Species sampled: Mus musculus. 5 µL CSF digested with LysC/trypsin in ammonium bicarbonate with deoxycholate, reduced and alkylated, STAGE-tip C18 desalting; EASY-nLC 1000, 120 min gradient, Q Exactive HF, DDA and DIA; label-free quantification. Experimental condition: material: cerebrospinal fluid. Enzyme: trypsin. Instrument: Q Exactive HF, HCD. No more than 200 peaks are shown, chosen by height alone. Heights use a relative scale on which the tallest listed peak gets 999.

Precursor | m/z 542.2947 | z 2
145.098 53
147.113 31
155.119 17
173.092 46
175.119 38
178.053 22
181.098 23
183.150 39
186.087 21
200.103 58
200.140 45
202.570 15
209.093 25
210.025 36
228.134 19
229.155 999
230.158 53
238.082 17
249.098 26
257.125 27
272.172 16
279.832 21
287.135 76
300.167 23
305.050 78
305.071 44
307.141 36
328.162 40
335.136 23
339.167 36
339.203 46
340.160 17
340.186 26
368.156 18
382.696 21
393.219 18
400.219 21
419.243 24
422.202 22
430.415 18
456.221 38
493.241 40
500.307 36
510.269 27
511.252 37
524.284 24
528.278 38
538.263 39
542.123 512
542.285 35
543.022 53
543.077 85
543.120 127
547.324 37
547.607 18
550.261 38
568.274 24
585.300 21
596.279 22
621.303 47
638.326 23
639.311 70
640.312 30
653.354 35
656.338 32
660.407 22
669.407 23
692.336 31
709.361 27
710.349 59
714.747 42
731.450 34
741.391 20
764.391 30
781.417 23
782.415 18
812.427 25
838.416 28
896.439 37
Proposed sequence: TANLGAGAAQPL, 99%
Elemental formula: C46H78N14O16; Calculated monoisotopic mass: 1082.5720 Da; Share of listed intensity explained: 46%; Cleavages seen: 7 of 11; Protein match: Apolipoprotein E (Apoe, P08226); Species: Mus musculus; Specificity: one end was not made by the enzyme; Order not fixed by the main ion series: T1-A2, G5-A6, A9-Q10, P11-L12
Matched peaks:
  145.098 a2
  173.092 b2
  186.087 internal AN
  200.103 internal AQ
  200.140 internal NL-CO
  228.134 internal NL
  229.155 y2
  230.158 y2 M+1
  257.125 internal GAGA
  287.135 b3
  328.162 internal GAAQ
  339.203 y3-H2O
  340.186 y3-NH3
  400.219 b4
  510.269 b6-H2O
  511.252 b6-NH3
  528.278 b6
  568.274 b7-NH3
  585.300 b7
  638.326 b8-H2O
  639.311 b8-NH3
  640.312 b8-NH3 M+1
  656.338 b8
  709.361 b9-H2O
  710.349 b9-NH3